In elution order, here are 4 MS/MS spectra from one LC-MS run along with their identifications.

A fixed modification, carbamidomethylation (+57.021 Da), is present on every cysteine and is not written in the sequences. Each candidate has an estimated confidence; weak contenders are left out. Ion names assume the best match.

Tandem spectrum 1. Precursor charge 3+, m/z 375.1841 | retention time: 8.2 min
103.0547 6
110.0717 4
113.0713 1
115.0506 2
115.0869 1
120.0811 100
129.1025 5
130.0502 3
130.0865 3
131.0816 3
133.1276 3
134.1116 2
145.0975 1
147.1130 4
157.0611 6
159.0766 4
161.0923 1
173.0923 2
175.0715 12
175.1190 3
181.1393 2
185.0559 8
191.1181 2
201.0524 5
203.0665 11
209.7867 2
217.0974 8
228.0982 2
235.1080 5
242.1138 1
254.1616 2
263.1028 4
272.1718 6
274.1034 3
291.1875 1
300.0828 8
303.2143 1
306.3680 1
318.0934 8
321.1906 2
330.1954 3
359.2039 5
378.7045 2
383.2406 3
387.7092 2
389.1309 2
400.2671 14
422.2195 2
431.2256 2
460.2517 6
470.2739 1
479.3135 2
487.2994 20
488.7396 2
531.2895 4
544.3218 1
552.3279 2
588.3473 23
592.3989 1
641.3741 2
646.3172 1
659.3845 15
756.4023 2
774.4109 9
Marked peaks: y1 (147.1130) | y2 (303.2143) | y3 (400.2671) | y4 (487.2994) | y5 (588.3473) | y6 (659.3845) | y6++ (330.1954) | y7 (774.4109) | y7++ (387.7092) | y8++ (431.2256) | y9++ (488.7396) | b2 (263.1028) | y1-H2O (129.1025) | y1-NH3 (130.0865) | y3-NH3 (383.2406) | y4-NH3 (470.2739) | y6-H2O (641.3741) | y6-H2O++ (321.1906) | y7-H2O (756.4023) | y7-H2O++ (378.7045) | y8-H2O++ (422.2195) | a2 (235.1080) | internal-AT-CO (145.0975) | internal-AT (173.0923) | internal-DS-CO (175.0715) | internal-DS-H2O (185.0559) | internal-DS (203.0665) | internal-PR (254.1616) | internal-SDA (274.1034) | internal-DSD-H2O (300.0828) | internal-DSD (318.0934) | internal-DSDA (389.1309) | imm. F (120.0811)
Match: FDSDATSPRK
Estimated confidence: 0.99

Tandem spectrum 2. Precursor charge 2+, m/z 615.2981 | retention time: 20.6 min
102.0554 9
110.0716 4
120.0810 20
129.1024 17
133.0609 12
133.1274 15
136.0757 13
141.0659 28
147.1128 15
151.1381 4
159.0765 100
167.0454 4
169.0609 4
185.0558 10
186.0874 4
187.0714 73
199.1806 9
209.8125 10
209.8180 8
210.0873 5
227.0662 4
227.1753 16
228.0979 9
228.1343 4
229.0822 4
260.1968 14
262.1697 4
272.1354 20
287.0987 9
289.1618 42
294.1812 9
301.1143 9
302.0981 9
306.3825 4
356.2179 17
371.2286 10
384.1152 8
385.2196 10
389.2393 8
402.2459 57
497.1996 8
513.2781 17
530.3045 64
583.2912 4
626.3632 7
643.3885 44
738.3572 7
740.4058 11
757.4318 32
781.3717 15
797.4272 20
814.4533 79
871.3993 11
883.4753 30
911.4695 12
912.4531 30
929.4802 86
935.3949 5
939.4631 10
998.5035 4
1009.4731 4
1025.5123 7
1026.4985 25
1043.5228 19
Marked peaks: y1 (133.0609) | y2 (289.1618) | y3 (402.2459) | y4 (530.3045) | y5 (643.3885) | y6 (757.4318) | y7 (814.4533) | y8 (929.4802) | y9 (1043.5228) | b2 (187.0714) | b3 (301.1143) | y2-NH3 (272.1354) | y3-NH3 (385.2196) | y4-NH3 (513.2781) | y5-NH3 (626.3632) | y6-NH3 (740.4058) | y7-NH3 (797.4272) | y8-NH3 (912.4531) | y9-NH3 (1026.4985) | b2-H2O (169.0609) | a2 (159.0765) | internal-AN (186.0874) | internal-NL (228.1343) | internal-NN(+0.98)G (287.0987)
Match: DANN(+0.98)GNLQLRN
Estimated confidence: 0.99

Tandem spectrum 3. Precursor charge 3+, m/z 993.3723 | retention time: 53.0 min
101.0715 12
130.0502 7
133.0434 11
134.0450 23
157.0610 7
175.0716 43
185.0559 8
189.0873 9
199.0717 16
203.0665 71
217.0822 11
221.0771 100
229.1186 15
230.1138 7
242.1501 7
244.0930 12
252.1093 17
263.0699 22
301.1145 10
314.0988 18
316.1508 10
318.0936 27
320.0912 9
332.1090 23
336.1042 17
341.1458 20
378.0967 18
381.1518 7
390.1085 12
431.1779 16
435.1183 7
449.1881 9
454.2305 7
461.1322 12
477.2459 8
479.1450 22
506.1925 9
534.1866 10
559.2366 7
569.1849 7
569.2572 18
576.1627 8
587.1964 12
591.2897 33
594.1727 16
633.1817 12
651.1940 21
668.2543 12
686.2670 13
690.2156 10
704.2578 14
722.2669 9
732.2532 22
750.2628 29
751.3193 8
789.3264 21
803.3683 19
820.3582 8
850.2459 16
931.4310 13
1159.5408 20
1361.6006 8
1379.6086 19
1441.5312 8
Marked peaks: y1 (134.0450) | y2 (221.0771) | y3 (336.1042) | y4 (449.1881) | y7 (789.3264) | y12 (1379.6086) | b2 (217.0822) | b3 (332.1090) | b4 (479.1450) | b5 (594.1727) | b6 (651.1940) | b7 (750.2628) | y2-H2O (203.0665) | y3-H2O (318.0936) | y4-H2O (431.1779) | y5-H2O (559.2366) | y12-H2O (1361.6006) | b2-H2O (199.0717) | b3-H2O (314.0988) | b4-H2O (461.1322) | b5-H2O (576.1627) | b6-CH4SO (587.1964) | b6-H2O (633.1817) | b7-CH4SO (686.2670) | b7-H2O (732.2532) | a2 (189.0873) | a7 (722.2669) | internal-LD (229.1186) | internal-QL (242.1501) | internal-DQ (244.0930) | internal-HN (252.1093) | internal-DM(+15.99) (263.0699) | internal-GDQ (301.1145) | internal-LDS (316.1508) | internal-M(+15.99)DG (320.0912) | internal-PDQ (341.1458) | internal-DM(+15.99)D (378.0967) | internal-EHN (381.1518) | internal-CDN (390.1085) | internal-DM(+15.99)DG (435.1183) | internal-PDQL (454.2305) | internal-PLEH (477.2459) | internal-PDQLD (569.2572) | internal-PLEHN (591.2897) | imm. Q (101.0715) | imm. C(cam) (133.0434)
Match: DTDM(+15.99)DGVGDQCDNCPLEHNPDQLDSD
Estimated confidence: 0.90

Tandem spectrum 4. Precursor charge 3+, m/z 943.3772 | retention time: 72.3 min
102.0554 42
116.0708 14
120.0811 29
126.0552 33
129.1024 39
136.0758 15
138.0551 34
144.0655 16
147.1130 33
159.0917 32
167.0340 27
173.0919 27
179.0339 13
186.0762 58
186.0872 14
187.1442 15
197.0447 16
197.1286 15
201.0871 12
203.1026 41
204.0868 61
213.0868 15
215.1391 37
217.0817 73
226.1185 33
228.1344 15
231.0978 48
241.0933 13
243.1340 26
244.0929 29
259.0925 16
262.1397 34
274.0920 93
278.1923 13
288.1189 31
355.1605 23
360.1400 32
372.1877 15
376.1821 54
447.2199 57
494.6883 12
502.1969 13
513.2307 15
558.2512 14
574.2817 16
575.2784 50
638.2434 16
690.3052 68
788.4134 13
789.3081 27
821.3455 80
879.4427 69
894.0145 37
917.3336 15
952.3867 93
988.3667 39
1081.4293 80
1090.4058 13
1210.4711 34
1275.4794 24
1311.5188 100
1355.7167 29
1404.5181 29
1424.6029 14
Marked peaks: y1 (147.1130) | y2 (262.1397) | y3 (376.1821) | y4 (447.2199) | y5 (575.2784) | y6 (690.3052) | y7 (821.3455) | y8 (952.3867) | y9 (1081.4293) | y10 (1210.4711) | y11 (1311.5188) | y12 (1424.6029) | b2 (217.0817) | b3 (288.1189) | b5 (513.2307) | b7 (789.3081) | b10 (1090.4058) | b12 (1275.4794) | b13 (1404.5181) | y1-H2O (129.1024) | y5-NH3 (558.2512) | internal-AE-CO (173.0919) | internal-NA (186.0872) | internal-IT-CO (187.1442) | internal-IT-H2O (197.1286) | internal-AE (201.0871) | internal-TE-CO (203.1026) | internal-TE-H2O (213.0868) | internal-IT (215.1391) | internal-PQ (226.1185) | internal-TE (231.0978) | internal-EI (243.1340) | internal-EN (244.0929) | internal-EE (259.0925) | internal-PQE (355.1605) | internal-TEE (360.1400) | internal-PQEM(+15.99) (502.1969) | imm. E (102.0554)
Match: TDAPQEM(+15.99)GDENAEITEEMMDQANDK
Estimated confidence: 0.99

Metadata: The sample comes from Homo sapiens. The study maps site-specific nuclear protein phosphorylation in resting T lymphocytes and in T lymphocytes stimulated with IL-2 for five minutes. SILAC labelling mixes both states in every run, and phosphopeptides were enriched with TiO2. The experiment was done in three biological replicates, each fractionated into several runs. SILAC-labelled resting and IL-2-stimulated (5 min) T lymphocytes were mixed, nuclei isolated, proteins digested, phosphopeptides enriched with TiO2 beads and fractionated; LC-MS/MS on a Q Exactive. Conditions of this sample: material: T lymphocyte nuclei; silac mix: resting vs IL-2 stimulated 5 min. Fragmentation method: HCD.